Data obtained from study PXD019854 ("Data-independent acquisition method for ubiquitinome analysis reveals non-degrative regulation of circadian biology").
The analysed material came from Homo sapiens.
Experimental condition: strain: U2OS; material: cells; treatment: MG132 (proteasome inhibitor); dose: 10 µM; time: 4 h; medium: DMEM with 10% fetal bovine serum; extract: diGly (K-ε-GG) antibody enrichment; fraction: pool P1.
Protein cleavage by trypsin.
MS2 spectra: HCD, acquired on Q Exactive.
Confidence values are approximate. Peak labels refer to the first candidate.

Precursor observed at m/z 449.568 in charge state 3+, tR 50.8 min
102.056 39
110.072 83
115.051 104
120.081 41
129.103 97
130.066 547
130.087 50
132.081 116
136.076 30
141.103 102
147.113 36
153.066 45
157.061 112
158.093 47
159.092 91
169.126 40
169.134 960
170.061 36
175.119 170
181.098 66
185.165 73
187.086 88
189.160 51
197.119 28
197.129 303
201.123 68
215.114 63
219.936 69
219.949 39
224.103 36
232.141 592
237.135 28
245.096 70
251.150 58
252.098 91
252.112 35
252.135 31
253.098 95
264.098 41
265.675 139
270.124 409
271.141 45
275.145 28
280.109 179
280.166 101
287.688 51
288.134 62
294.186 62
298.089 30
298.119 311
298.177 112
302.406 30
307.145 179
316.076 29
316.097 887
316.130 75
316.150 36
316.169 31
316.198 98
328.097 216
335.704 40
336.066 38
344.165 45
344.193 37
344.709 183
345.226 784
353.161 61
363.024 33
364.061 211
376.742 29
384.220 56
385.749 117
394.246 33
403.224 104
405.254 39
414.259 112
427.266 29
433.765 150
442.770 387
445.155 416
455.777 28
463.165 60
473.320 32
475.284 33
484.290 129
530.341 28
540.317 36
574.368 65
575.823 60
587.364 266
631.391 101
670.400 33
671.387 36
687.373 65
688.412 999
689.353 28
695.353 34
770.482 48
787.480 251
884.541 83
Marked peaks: y1 +R at 175.119 | y2 +G at 232.141 | y3 +L at 345.226 | y4 +K[+114.0429] at 587.364 | y4++ at 294.186 | y5 +T at 688.412 | y5++ at 344.709 | y6 +V at 787.480 | y6++ at 394.246 | y7 +P at 884.541 | y7++ at 442.770 | b2 +EW at 316.130 | b3 +M[+15.9949] at 463.165 | y1-NH3 at 158.093 | y2-NH3 at 215.114 | y5-H2O at 670.400 | y5-NH3 at 671.387 | y5-H2O++ at 335.704 | y7-H2O++ at 433.765 | b2-H2O at 298.119 | b3-H2O at 445.155 | a1 at 102.056 | a2 at 288.134 | internal PVT-H2O at 280.166 | internal PVT at 298.177 | internal M[+15.9949]PV at 344.165 | internal PVTK[+114.0429] at 540.317 | W immonium at 159.092
Proposed peptides:
1) EWM[+15.9949]PVTK[+114.0429]LGR (0.99)
PTMs: oxidation on M3 and a diglycine remnant of ubiquitin on K7 | Matched intensity: 42% | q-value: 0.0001 | Precursor neutral mass: 1345.682 Da | Residues whose order the peaks leave open: E1-W2